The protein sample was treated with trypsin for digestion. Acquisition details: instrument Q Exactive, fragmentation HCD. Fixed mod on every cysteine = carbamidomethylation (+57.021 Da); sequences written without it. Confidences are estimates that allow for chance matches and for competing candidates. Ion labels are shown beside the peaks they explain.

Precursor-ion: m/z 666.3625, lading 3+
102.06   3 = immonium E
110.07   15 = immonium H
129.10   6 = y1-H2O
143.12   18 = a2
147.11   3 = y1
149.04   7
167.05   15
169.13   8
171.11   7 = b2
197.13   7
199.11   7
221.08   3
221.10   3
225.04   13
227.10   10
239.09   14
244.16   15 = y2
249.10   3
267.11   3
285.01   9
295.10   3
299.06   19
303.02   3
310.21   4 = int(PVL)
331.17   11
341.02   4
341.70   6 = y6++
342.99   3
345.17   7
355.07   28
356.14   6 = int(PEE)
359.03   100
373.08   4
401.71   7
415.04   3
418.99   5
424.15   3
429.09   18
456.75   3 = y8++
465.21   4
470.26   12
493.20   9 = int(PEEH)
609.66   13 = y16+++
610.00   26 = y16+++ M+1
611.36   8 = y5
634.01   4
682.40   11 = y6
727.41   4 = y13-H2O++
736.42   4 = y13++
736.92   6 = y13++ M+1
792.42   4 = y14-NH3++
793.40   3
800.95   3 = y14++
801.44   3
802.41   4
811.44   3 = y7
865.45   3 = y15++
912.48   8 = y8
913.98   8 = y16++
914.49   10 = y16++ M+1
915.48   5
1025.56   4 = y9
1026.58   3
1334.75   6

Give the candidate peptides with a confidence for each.
VAPEEHPVLLTEAPRNPK (very high)